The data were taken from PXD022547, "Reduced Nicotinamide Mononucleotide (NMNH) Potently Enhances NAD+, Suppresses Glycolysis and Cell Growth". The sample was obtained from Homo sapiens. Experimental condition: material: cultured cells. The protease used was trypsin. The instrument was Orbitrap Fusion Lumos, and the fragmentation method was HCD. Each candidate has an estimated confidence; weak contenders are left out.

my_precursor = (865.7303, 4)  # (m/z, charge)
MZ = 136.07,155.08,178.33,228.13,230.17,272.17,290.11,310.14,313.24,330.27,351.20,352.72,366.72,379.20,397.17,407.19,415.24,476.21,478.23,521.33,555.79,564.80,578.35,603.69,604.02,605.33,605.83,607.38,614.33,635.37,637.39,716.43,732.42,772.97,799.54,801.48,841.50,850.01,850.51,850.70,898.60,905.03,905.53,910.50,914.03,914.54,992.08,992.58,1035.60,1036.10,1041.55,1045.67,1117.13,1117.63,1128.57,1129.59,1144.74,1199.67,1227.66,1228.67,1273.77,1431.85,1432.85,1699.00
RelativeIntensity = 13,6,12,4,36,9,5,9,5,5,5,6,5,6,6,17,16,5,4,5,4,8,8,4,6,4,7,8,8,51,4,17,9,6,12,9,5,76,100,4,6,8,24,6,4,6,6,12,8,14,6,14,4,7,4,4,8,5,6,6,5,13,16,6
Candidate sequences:
#1 K[+229.1629]YGGPPPDSVYSGVQPGIGTEVFVGK[+229.1629]IPR, very high
Elemental formula: C154[13C]8H253N37[15N]2O44 | Share of listed intensity explained: 87% | Protein: Heterogeneous nuclear ribonucleoprotein R (HNRNPR, O43390) | Species: Homo sapiens | Observed mass: 3458.892 Da | Residues whose order the peaks leave open: K1-Y2, P7-D8, G13-V14, G19-T20, G25-I27, P28-R29
Matched peaks: y(2) at 272.17, y(5) at 799.54, y(6) at 898.60, y(7) at 1045.67, y(8) at 1144.74, y(9) at 1273.77, y(9)^2+ at 637.39, y(11) at 1431.85, y(11)^2+ at 716.43, y(12)^2+ at 772.97, y(13)^2+ at 801.48, y(14) at 1699.00, y(14)^2+ at 850.01, y(15)^2+ at 914.03, y(17)^2+ at 992.08, y(18)^2+ at 1035.60, y(19)^2+ at 1117.13, b(2) at 521.33, b(3) at 578.35, b(4) at 635.37, b(5) at 732.42, b(5)^2+ at 366.72, b(6)^2+ at 415.24, b(8) at 1041.55, b(9)^2+ at 564.80, b(10) at 1227.66, b(10)^2+ at 614.33, y(14)-NH3^2+ at 841.50, y(15)-H2O^2+ at 905.03, y(15)-NH3^2+ at 905.53, b(9)-H2O^2+ at 555.79, b(10)-H2O^2+ at 605.33, a(1) at 330.27, a(4) at 607.38, GP internal at 155.08, VQ internal at 228.13, PPD internal at 310.14, PPDS internal at 397.17, PPPD internal at 407.19, immonium Y at 136.07, intact tag at 230.17, y(14)^2+ iso1 at 850.51, y(17)^2+ iso1 at 992.58, y(18)^2+ iso1 at 1036.10, y(19)^2+ iso1 at 1117.63, b(10) iso1 at 1228.67, y(11) iso1 at 1432.85